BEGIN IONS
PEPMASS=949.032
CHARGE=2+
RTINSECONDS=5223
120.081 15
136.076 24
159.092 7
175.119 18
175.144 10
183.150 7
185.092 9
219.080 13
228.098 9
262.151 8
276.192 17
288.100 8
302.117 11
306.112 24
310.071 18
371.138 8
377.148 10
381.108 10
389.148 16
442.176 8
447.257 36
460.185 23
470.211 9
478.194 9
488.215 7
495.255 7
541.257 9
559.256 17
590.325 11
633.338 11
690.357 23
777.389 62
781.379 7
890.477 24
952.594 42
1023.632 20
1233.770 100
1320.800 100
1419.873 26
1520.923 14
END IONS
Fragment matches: {"175.119": "y1", "185.092": "internal SP", "219.080": "internal M[Oxidation]A", "288.100": "b3-H2O", "306.112": "b3", "377.148": "b4", "460.185": "b5-H2O", "478.194": "b5", "559.256": "b6-H2O", "952.594": "y8", "1023.632": "y9", "1233.770": "y11", "1320.800": "y12", "1419.873": "y13", "1520.923": "y14"}
Suggested sequence: ASM[Oxidation]ATVSPIAPLVQLLNR
Match confidence: 90%
Monoisotopic mass: 1896.0503 Da; Bond coverage: 8 of 17; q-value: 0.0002; Precursor neutral mass: 1896.049 Da

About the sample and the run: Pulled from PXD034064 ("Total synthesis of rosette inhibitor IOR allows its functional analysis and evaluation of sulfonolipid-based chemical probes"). Digestion enzyme: trypsin.